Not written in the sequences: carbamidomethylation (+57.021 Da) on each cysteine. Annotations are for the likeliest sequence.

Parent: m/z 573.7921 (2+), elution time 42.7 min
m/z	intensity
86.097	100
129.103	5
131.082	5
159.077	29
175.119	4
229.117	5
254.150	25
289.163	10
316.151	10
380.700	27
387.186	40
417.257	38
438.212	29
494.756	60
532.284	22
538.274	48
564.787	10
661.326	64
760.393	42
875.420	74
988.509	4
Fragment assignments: {"y1 +R": 175.119, "y3 +GG": 289.163, "y4 +K": 417.257, "y5 +D": 532.284, "y6 +E": 661.326, "y7 +V": 760.393, "y7++": 380.700, "y8 +D": 875.420, "y8++": 438.212, "y9 +L": 988.509, "y9++": 494.756, "y10++ +S": 538.274, "b2 +AS": 159.077, "b4 +LD": 387.186, "b3-H2O": 254.150, "a2": 131.082, "p-H2O++": 564.787, "int LD": 229.117, "int SLD": 316.151, "L/I immonium": 86.097}
Top hit: ASLDVEDKGGR
Reliability: secure
Modified residues: none | Chemical formula: C46H79N15O19 | Calculated mass: 1145.5677 Da | Precursor error: +1.7 ppm | Bond coverage: 9 of 10 | Source protein: Histidinol-phosphatase (PP_3157, Q88I44) | Residues: 32-42 | Measured neutral mass: 1145.570 Da | Order not fixed by the main ion series: none

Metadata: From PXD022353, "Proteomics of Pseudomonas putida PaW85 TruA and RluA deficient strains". The sample derives from Pseudomonas putida KT2440. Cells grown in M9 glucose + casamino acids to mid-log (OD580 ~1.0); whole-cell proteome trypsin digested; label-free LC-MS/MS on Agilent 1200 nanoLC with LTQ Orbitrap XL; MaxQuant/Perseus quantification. The peptides come from proteins digested with trypsin. The mass spectrometer was LTQ Orbitrap XL.